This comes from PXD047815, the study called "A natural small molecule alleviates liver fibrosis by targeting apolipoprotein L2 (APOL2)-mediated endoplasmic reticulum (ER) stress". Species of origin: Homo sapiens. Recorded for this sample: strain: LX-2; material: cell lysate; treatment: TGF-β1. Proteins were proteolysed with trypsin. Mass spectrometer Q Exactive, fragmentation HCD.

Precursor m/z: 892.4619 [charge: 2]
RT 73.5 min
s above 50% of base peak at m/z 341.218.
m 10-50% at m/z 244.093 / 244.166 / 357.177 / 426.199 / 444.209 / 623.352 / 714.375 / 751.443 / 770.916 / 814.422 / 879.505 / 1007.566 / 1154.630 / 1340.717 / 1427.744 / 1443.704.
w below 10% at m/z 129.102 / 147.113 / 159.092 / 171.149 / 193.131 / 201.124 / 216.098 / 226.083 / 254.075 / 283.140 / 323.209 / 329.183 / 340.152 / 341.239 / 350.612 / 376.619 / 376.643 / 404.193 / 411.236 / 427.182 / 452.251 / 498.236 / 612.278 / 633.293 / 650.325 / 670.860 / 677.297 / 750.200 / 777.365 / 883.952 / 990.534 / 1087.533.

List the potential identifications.
NELAWYQQKPGQPPK
Probability: 0.99

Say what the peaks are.
129.10 = y1-H2O, 147.11 = y1, 159.09 = imm(W), 216.10 = a2, 226.08 = b2-H2O, 244.09 = b2, 244.17 = y2, 283.14 = int. PGQ, 323.21 = y3-H2O, 329.18 = a3, 340.15 = b3-NH3, 341.22 = y3, 357.18 = b3, 411.24 = int. QKPG, 452.25 = y4-NH3, 623.35 = y6, 714.38 = y12++, 751.44 = y7, 770.92 = y13++, 777.37 = b6, 879.51 = y8, 883.95 = parent-NH3++, 990.53 = y9-NH3, 1007.57 = y9, 1427.74 = y12, 1443.70 = b12

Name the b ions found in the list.
b2, b3, b6 and b12.

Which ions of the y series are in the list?
y1, y2, y3, y6, y7, y8, y9, y12 and y13.